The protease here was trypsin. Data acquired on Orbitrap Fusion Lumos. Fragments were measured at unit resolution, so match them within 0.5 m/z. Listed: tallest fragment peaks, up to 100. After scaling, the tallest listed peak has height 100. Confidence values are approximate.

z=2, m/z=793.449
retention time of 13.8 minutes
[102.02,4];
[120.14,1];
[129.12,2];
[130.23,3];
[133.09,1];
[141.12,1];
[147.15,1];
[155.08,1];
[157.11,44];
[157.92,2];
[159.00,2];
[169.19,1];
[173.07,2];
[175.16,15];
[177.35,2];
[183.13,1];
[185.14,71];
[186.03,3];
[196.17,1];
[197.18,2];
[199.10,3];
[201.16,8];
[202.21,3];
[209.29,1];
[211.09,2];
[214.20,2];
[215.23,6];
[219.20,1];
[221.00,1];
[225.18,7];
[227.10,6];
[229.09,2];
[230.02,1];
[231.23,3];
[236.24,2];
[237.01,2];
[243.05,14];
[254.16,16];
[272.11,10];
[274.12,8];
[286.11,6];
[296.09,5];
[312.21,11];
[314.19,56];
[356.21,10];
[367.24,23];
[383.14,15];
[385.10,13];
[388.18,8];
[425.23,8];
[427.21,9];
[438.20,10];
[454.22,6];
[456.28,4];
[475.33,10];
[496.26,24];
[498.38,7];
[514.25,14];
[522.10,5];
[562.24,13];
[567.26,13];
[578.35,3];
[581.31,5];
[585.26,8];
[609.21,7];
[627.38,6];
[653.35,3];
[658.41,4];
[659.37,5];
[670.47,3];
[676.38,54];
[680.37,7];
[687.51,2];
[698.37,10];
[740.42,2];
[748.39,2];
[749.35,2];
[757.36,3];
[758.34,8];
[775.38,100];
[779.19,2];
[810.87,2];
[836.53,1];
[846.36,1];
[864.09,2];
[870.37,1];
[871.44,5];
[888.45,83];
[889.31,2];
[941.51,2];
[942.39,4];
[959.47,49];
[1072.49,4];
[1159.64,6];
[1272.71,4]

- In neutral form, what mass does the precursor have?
  Using (m/z − 1.00728) × 2, the mass is 1584.883 Da.

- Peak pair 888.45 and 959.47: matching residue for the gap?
  Peak-to-peak difference 71.02; matches alanine (A), residue mass 71.04.

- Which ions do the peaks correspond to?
  175.16 = y1; 274.12 = y2; 388.18 = y3; 475.33 = y4; 562.24 = y5; 676.38 = y6; 775.38 = y7; 888.45 = y8; 959.47 = y9; 1072.49 = y10; 1159.64 = y11; 1272.71 = y12; 185.14 = b2; 314.19 = b3; 427.21 = b4; 514.25 = b5; 627.38 = b6; 698.37 = b7; 659.37 = y6-NH3; 757.36 = y7-H2O; 758.34 = y7-NH3; 871.44 = y8-NH3; 941.51 = y9-H2O; 942.39 = y9-NH3; 296.09 = b3-H2O; 496.26 = b5-H2O; 680.37 = b7-H2O; 157.11 = a2; 286.11 = a3; 670.47 = a7; 889.31 = y8 13C

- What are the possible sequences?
  ALELSLALVNSSNVR
Assignment confidence: very high, 99%

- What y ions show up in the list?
  y1, y2, y3, y4, y5, y6, y7, y8, y9, y10, y11 and y12.

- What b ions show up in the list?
  b2, b3, b4, b5, b6 and b7.

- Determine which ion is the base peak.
  The ion observed at m/z 775.38 is y7. It represents the last 7 residues (VNSSNVR), charge 1+.

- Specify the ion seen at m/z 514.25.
  m/z 514.25, ion b5, the first 5 residues (ALELS), charge 1+.